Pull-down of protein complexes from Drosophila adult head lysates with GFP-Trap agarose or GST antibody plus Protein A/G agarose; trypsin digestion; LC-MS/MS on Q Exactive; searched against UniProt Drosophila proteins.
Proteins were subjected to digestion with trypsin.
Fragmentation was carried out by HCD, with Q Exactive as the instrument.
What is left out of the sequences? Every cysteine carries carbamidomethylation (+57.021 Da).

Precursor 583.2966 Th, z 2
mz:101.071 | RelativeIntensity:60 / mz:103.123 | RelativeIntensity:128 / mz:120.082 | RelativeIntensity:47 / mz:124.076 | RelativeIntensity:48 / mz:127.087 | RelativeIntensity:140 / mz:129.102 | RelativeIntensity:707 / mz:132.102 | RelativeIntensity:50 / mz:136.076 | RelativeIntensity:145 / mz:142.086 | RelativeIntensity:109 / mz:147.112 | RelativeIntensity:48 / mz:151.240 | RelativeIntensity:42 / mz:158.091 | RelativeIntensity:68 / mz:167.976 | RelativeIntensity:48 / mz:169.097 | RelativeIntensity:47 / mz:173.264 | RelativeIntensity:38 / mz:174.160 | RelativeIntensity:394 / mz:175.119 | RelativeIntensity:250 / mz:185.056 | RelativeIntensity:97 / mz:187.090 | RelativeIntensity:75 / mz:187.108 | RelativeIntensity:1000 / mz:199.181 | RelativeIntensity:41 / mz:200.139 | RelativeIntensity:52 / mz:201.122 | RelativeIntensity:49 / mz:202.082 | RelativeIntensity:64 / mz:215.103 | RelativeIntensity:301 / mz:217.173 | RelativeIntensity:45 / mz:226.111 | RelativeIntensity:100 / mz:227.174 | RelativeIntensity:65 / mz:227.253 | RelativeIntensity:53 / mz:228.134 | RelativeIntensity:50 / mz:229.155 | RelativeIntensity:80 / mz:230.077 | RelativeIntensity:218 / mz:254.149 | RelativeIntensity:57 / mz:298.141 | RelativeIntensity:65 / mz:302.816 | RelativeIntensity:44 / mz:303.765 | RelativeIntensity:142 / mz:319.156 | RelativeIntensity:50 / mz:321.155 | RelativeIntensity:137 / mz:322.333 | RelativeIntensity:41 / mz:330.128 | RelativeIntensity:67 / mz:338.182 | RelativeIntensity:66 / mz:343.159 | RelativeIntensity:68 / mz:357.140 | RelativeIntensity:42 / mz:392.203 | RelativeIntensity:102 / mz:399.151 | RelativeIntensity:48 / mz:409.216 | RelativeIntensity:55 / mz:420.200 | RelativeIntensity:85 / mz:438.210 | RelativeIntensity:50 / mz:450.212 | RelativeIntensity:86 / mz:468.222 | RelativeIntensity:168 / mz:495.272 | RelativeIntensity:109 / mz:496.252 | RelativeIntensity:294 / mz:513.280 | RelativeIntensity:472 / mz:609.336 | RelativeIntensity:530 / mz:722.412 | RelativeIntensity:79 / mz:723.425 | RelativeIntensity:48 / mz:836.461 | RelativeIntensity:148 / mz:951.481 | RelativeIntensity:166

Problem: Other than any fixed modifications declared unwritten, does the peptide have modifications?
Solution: No, nothing to report.

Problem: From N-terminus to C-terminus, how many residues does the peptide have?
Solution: It contains 10 residues.

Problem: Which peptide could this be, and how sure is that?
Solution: DVDNIISAYR 99%

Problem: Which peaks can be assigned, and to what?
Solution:
175.119	y1+
338.182	y2+
409.216	y3+
496.252	y4+
609.336	y5+
722.412	y6+
836.461	y7+
951.481	y8+
215.103	b2+
330.128	b3+
158.091	y1-NH3+
321.155	y2-NH3+
187.108	a2+
199.181	int. II-CO
200.139	int. NI-CO
201.122	int. IS
202.082	int. DN-CO
227.174	int. II
228.134	int. NI
230.077	int. DN
343.159	int. DNI
136.076	immonium Y

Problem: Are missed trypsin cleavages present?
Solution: No missed cleavages.

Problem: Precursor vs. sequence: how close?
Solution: A theoretical m/z of 583.2960 puts the error at +1.0 ppm.

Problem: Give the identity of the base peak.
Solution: At m/z 187.108 the ion is a2+, which denotes the first 2 residues (DV), charge 1+, minus CO.

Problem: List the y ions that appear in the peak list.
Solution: y1, y2, y3, y4, y5, y6, y7 and y8.